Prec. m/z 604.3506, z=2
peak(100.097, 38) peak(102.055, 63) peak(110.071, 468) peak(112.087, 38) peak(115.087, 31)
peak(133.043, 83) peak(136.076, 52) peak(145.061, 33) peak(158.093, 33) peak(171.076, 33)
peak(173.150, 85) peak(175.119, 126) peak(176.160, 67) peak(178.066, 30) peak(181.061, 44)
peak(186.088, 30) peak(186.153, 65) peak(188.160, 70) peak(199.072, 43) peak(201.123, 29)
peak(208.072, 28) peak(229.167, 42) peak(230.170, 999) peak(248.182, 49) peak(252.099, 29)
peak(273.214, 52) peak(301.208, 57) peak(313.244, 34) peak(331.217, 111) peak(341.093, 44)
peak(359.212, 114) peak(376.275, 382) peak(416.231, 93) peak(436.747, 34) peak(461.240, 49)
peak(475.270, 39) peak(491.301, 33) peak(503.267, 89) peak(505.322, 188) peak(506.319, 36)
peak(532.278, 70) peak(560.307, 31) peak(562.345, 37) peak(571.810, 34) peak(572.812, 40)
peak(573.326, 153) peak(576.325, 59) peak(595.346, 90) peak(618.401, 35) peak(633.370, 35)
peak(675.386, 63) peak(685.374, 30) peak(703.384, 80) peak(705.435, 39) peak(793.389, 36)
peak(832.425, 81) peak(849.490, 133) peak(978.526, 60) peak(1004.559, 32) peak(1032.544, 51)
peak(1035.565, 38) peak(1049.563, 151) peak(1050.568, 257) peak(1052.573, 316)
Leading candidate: [TMT6plex]-EGSTVEK[TMT6plex] (prob. 0.90)
Mods: a TMT 6/10/11-plex tag on the N-terminus and a TMT 6/10/11-plex tag on K7
Formula: C46[13C]8H92N10[15N]2O18
Calculated mass: 1206.6862 Da
Precursor mass error: +0.4 ppm
Bonds covered: 5 of 6
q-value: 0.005
Termini: one end was not made by the enzyme
Assigned peaks:
- 376.275: y1
- 505.322: y2
- 705.435: y4
- 849.490: y6
- 359.212: b1
- 416.231: b2
- 503.267: b3
- 703.384: b5
- 832.425: b6
- 685.374: b5-H2O
- 331.217: a1
- 475.270: a3
- 675.386: a5
- 595.346: precursor-H2O++
- 102.055: imm E
- 230.170: intact tag

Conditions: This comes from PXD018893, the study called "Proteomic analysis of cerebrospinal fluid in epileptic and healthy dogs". Sample source (organism): Canis lupus familiaris. The digestion used trypsin. Note that the instrument was Q Exactive Plus.